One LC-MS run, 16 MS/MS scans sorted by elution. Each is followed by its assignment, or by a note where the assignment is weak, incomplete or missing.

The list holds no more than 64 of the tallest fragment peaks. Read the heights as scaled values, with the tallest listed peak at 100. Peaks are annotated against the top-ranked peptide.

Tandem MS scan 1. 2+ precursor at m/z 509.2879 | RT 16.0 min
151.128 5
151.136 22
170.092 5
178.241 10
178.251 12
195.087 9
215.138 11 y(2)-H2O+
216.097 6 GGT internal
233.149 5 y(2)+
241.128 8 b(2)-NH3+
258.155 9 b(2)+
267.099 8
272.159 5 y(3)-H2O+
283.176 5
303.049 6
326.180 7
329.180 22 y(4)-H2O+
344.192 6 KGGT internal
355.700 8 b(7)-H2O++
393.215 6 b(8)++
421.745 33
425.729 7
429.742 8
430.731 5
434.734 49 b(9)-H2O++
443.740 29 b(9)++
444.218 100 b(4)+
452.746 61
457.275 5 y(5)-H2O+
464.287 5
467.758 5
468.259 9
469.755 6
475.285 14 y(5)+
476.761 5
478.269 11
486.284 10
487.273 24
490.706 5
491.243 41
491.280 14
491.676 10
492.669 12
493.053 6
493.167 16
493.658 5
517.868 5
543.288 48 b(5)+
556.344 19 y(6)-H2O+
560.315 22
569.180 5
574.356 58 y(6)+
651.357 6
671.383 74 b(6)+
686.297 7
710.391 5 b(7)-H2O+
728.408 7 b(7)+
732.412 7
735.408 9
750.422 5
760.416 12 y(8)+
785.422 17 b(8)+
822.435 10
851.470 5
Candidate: TRADVKGGTL, probability 0.99
Monoisotopic mass: 1016.5615 Da
Error: -0.2 ppm
Bond coverage: 7 of 9
Observed mass: 1016.561 Da

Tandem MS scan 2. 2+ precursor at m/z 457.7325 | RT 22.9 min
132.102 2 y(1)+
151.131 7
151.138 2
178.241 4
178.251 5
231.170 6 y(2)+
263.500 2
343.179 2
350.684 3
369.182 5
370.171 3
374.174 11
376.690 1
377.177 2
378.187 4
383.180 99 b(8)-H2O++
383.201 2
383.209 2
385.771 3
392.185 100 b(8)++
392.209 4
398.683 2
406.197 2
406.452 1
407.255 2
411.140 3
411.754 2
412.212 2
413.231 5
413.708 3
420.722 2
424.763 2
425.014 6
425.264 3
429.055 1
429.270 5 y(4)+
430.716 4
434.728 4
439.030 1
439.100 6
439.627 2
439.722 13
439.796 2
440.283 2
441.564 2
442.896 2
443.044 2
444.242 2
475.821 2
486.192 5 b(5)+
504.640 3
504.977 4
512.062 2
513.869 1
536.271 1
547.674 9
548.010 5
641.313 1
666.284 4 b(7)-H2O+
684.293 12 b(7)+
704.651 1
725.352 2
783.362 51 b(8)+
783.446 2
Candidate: SHSSSPTVL, probability 0.90
Monoisotopic mass: 913.4505 Da
Error: -0.1 ppm
Bond coverage: 3 of 8
Observed mass: 913.450 Da

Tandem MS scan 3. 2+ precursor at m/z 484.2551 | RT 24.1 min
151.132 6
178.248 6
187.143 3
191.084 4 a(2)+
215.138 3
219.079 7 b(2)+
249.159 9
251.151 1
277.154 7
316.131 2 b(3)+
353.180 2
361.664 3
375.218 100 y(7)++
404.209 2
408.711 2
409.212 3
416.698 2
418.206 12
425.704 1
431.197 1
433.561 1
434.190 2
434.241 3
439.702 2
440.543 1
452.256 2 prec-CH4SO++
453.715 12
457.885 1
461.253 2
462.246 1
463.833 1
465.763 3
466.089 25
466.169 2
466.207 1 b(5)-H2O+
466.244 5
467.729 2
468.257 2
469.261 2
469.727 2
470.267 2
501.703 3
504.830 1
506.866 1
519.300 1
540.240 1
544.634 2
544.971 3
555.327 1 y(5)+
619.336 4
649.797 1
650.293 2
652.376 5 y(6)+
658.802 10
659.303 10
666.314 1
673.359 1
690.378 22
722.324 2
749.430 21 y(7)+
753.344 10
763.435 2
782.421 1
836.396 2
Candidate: M[+15.9949]APPAHKSI, probability 0.98
Monoisotopic mass: 966.4957 Da
Error: -0.0 ppm
Bond coverage: 3 of 8
Observed mass: 966.496 Da

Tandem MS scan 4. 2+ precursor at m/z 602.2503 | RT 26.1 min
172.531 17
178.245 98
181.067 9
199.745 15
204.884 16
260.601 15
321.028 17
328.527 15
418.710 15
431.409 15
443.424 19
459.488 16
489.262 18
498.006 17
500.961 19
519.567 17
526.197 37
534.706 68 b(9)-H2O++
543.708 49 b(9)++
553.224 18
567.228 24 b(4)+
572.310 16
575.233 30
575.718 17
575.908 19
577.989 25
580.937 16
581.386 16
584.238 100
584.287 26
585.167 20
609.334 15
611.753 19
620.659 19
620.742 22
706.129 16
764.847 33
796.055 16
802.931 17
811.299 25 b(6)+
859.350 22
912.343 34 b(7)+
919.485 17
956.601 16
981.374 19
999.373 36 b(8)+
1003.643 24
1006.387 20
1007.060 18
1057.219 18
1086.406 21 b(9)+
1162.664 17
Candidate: WHDQDETSSV, probability 0.98
Monoisotopic mass: 1202.4840 Da
Error: +1.7 ppm
Bond coverage: 5 of 9
Observed mass: 1202.486 Da

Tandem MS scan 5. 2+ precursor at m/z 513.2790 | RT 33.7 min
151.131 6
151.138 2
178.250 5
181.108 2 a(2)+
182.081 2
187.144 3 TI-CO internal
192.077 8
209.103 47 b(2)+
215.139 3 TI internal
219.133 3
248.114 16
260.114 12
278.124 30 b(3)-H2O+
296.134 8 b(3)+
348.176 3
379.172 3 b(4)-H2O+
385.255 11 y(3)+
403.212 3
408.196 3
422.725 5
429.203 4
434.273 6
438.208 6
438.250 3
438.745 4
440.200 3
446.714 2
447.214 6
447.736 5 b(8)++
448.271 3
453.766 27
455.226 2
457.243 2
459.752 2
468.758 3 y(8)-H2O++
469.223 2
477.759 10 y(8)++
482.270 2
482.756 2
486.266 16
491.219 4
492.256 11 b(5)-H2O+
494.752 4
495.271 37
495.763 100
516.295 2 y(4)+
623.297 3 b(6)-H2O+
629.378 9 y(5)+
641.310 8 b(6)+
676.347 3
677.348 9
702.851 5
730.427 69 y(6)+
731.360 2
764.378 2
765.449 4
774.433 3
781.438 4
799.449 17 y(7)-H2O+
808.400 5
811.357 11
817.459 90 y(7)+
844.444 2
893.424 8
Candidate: AHSTIMPRL, probability 0.90
Monoisotopic mass: 1024.5488 Da
Error: -5.2 ppm
Bond coverage: 7 of 8
Observed mass: 1024.543 Da

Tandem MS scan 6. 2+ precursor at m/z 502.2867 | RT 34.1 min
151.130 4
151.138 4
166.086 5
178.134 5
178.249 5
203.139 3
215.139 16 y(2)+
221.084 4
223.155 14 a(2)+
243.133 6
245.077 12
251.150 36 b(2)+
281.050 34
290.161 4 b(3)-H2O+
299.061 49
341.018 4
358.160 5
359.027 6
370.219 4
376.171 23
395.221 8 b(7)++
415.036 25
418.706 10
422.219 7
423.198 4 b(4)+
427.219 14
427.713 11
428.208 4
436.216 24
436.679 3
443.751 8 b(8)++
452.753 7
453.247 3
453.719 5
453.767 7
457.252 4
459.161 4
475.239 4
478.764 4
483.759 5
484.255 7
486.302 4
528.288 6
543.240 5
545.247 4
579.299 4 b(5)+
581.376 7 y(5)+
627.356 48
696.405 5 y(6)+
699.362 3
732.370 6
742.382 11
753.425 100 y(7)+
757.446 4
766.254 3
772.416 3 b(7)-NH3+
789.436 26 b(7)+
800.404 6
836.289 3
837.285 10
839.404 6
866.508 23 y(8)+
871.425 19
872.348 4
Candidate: HLGDRPIPV, probability 0.99
Monoisotopic mass: 1002.5611 Da
Error: -2.2 ppm
Bond coverage: 7 of 8
Observed mass: 1002.559 Da
Likely co-fragmented peptide: NRVSAVDEL/2 at m/z 501.76, with 370.22 is b(3)+, 376.17 is y(3)+, 457.25 is b(4)+, 475.24 is y(4)+, 528.29 is b(5)+, 627.36 is b(6)+, 742.38 is b(7)+, 871.43 is b(8)+

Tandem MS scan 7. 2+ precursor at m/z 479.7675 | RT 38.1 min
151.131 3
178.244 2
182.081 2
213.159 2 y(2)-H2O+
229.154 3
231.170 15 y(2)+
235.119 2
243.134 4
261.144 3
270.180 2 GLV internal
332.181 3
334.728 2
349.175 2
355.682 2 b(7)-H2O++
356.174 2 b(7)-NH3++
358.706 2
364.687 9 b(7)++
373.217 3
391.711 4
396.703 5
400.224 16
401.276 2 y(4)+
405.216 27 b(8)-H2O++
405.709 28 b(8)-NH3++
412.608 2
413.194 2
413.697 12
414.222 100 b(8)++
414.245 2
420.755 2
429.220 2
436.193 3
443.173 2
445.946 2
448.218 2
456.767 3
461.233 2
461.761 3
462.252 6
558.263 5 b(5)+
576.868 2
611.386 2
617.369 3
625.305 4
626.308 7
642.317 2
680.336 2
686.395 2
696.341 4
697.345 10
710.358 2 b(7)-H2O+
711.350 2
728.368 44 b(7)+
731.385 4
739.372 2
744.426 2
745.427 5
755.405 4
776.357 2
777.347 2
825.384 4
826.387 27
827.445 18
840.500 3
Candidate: SRDAQGLVL, probability 0.80
Observed mass: 957.520 Da

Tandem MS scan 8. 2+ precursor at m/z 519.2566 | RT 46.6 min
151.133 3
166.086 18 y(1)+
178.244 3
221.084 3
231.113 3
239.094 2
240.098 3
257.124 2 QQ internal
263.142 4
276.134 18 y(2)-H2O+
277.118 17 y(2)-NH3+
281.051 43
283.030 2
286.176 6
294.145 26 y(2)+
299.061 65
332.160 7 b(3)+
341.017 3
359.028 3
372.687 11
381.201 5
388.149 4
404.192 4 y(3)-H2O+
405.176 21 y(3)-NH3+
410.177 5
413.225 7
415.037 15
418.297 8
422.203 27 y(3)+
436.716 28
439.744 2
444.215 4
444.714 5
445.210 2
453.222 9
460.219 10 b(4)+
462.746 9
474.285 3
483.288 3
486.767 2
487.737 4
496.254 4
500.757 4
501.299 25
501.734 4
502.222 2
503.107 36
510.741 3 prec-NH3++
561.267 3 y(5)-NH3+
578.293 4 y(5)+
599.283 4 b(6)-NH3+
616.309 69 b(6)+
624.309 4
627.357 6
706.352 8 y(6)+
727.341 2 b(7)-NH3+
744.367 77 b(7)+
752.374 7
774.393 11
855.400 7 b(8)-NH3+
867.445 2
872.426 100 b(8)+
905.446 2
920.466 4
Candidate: YPAQGVQQF, probability 0.98
Monoisotopic mass: 1036.4978 Da
Error: +0.8 ppm
Bond coverage: 5 of 8
Observed mass: 1036.499 Da

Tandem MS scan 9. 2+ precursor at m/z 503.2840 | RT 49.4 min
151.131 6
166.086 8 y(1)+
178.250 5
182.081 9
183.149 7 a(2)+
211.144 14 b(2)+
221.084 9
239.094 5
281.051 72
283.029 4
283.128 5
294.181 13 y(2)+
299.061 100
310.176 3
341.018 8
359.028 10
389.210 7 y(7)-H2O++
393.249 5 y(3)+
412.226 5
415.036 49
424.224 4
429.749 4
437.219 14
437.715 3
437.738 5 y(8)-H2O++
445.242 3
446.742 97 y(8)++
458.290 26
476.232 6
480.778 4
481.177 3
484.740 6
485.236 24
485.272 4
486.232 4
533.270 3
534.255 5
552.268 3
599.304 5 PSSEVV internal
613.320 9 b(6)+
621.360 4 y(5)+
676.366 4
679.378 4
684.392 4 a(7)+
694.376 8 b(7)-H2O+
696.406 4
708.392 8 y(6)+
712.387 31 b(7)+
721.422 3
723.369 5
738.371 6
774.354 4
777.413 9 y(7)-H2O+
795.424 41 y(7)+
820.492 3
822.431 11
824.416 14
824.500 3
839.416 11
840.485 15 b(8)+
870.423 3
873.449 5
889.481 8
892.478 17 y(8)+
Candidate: LPSSEVVKF, probability 0.99
Monoisotopic mass: 1004.5542 Da
Error: -0.8 ppm
Bond coverage: 7 of 8
Observed mass: 1004.553 Da
Likely co-fragmented peptide: NAVNLAIKY/2 at m/z 503.29, with 182.08 is y(1)+, 310.18 is y(2)+, 696.41 is b(7)+, 721.42 is y(6)+, 820.49 is y(7)+, 824.50 is b(8)+

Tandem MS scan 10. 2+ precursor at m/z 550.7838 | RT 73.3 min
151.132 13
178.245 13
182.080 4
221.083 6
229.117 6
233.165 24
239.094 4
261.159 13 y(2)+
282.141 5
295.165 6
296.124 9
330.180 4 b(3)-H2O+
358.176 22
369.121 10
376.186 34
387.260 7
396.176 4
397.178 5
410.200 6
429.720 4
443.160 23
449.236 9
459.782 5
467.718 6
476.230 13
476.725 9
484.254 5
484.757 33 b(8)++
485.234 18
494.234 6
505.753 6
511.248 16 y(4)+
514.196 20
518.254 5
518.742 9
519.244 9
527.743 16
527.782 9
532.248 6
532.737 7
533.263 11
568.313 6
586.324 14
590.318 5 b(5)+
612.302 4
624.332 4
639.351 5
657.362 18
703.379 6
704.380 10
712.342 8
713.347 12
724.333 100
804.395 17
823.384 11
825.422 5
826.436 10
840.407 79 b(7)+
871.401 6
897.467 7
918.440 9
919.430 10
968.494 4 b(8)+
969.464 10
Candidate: SLFLEYSKN, probability 0.25; alternatively FISYSSLGNI, probability 0.20
Observed mass: 1099.553 Da
Likely co-fragmented peptide: EVFPLAM[+15.9949]NY/2 at m/z 550.26, with 182.08 is y(1)+, 229.12 is b(2)+, 296.12 is y(2)+, 376.19 is b(3)+, 443.16 is y(3)+, 514.20 is y(4)+, 586.32 is b(5)+, 657.36 is b(6)+, 724.33 is y(6)+, 804.40 is b(7)+, 871.40 is y(7)+, 918.44 is b(8)+

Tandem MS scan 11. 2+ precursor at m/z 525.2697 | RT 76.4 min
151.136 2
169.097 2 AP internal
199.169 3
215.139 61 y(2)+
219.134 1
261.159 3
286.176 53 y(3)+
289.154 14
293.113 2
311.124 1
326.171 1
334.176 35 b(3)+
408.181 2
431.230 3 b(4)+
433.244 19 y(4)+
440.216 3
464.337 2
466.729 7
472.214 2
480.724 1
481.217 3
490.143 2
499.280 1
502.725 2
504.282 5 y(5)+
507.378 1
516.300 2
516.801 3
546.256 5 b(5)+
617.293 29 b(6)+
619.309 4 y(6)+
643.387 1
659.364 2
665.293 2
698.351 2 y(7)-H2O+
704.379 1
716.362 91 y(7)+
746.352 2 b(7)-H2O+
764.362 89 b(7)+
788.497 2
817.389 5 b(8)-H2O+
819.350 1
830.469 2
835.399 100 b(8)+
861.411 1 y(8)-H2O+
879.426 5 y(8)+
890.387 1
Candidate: GLYPDAFAPV, probability 0.99
Monoisotopic mass: 1048.5229 Da
Error: +1.8 ppm
Bond coverage: 7 of 9
Observed mass: 1048.525 Da

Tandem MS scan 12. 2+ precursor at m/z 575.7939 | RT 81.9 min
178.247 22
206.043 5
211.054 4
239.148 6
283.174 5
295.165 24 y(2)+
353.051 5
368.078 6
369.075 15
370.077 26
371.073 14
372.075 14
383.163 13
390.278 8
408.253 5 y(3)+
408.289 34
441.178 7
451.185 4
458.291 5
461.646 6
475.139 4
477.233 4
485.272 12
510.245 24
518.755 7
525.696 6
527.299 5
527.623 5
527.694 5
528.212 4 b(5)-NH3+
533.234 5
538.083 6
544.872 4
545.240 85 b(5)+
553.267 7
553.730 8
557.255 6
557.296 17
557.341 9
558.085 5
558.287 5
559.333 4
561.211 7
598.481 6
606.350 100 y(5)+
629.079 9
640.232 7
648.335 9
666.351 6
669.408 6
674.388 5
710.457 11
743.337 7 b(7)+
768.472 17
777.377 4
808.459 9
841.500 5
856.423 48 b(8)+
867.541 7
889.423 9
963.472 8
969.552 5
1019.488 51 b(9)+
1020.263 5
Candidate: ALMDNPTLYL, probability 0.90
Monoisotopic mass: 1149.5740 Da
Error: -0.7 ppm
Bond coverage: 4 of 9
Observed mass: 1149.573 Da

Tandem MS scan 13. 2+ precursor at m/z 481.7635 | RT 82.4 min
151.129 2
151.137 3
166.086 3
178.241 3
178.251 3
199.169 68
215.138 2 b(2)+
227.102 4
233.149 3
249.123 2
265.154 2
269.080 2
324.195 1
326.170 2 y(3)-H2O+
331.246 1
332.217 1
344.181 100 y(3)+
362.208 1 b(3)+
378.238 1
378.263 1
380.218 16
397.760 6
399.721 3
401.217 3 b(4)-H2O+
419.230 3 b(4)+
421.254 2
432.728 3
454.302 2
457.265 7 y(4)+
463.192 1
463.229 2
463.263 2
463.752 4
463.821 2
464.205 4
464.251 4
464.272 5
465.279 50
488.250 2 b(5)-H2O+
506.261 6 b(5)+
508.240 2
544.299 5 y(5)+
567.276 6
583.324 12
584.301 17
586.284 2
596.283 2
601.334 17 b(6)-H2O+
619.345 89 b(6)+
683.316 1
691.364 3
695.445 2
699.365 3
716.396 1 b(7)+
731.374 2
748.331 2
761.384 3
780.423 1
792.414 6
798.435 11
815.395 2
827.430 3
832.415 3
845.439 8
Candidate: TIFGSIPDI, probability 0.99
Monoisotopic mass: 961.5120 Da
Error: +0.4 ppm
Bond coverage: 6 of 8
Observed mass: 961.512 Da
Likely co-fragmented peptide: NADTLALVF/2 at m/z 482.26, with 166.09 is y(1)+, 265.15 is y(2)+, 378.24 is y(3)+, 586.28 is b(6)+, 699.37 is b(7)+, 798.44 is b(8)+

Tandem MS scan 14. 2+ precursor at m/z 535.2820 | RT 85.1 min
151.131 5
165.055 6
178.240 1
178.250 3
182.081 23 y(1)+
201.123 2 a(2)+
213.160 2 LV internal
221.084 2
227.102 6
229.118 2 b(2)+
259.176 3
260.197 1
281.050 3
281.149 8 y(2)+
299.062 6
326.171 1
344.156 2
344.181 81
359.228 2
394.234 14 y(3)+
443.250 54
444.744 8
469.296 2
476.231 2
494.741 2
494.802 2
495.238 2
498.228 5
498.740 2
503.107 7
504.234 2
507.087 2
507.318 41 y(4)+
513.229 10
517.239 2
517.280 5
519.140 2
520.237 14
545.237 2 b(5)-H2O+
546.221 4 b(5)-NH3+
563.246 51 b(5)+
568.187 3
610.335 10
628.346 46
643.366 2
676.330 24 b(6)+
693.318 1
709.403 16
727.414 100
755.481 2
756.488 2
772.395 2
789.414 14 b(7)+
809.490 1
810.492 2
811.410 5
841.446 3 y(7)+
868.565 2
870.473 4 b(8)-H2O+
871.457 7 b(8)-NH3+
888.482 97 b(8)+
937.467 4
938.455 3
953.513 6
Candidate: DINGYILVY, probability 0.99
Monoisotopic mass: 1068.5492 Da
Error: +0.3 ppm
Bond coverage: 5 of 8
Observed mass: 1068.549 Da

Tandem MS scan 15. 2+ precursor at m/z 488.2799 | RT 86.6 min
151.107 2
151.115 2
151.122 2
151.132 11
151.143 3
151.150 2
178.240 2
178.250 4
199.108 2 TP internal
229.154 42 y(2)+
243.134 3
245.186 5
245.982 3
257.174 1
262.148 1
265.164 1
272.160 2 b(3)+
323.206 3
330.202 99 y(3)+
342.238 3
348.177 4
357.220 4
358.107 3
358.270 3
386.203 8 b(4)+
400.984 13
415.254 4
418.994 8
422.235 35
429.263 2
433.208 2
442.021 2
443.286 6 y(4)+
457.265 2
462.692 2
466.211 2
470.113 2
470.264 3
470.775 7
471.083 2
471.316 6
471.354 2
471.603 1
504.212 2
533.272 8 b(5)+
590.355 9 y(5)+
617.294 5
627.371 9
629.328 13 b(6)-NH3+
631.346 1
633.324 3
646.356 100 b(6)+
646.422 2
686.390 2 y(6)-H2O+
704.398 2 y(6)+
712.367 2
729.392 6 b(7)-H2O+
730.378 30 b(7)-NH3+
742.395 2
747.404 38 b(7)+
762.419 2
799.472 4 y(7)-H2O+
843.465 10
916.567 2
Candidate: SALNFLTPL, probability 0.99
Monoisotopic mass: 974.5437 Da
Error: +1.6 ppm
Bond coverage: 5 of 8
Observed mass: 974.545 Da

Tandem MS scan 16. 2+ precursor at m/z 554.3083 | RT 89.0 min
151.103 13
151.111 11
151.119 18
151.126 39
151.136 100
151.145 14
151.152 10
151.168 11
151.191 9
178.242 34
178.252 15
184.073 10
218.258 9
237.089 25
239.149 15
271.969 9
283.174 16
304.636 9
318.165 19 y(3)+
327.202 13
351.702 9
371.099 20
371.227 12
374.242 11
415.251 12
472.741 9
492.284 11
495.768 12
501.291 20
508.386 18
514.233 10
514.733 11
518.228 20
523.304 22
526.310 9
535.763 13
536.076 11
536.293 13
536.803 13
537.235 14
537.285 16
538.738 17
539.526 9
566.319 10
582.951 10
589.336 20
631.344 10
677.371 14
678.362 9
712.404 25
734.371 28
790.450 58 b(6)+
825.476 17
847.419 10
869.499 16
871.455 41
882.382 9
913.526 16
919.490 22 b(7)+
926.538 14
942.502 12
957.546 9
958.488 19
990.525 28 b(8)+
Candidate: ILTWYIEAV, probability 0.90
Monoisotopic mass: 1106.6012 Da
Error: +0.8 ppm
Bond coverage: 3 of 8
Observed mass: 1106.602 Da

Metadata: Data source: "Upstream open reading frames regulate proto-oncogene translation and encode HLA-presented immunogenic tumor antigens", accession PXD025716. Sample organism: Homo sapiens. No protease was used to prepare these peptides. How were the ions fragmented? By CID.